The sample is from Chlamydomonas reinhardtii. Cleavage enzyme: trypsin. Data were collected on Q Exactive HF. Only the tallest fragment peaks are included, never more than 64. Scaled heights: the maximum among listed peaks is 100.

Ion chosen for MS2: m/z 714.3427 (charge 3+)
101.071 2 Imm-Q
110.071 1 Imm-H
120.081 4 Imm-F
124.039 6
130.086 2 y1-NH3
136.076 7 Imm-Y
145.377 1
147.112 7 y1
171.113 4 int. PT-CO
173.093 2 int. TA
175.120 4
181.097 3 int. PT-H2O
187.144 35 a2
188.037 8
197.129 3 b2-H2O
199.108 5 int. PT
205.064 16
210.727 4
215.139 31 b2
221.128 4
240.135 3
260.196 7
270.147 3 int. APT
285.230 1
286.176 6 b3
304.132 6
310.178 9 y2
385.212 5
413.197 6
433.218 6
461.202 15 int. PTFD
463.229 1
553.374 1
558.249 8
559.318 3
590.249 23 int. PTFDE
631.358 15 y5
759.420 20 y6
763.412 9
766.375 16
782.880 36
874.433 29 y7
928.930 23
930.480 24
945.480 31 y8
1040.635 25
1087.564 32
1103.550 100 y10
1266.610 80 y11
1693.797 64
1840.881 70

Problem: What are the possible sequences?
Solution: TLAPTFDEYGTADQHALYK
Match confidence: 99%

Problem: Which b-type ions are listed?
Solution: b2 and b3.